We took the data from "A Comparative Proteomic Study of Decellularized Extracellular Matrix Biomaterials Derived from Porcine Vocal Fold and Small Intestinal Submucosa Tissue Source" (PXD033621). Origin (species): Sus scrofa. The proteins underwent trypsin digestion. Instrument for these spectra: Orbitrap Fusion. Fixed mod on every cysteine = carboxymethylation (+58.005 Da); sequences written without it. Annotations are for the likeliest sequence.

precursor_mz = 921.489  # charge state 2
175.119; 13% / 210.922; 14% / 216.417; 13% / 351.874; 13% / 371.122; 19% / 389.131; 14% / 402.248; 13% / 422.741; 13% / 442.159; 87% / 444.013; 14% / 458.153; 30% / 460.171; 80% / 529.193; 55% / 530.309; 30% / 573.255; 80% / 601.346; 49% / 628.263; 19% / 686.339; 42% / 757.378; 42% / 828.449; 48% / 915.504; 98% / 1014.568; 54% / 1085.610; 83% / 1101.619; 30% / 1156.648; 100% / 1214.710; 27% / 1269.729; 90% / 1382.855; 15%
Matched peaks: y(1) = 175.119; b(4)-18 = 371.122; b(4) = 389.131; y(3) = 402.248; b(5)-18 = 442.159; b(5) = 460.171; y(4) = 530.309; b(6) = 573.255; y(5) = 601.346; b(7) = 686.339; b(8) = 757.378; y(8) = 915.504; y(9) = 1014.568; y(10) = 1085.610; y(11) = 1156.648; y(12) = 1269.729
Best match: [Formyl]-SDGTAILAAVSNIAQNIR
Probability: 0.80
Competing matches: S[Formyl]DGTAILAAVSNIAQNIR (0.05)
These differ only in where the modification sits.
Measured neutral mass: 1840.963 Da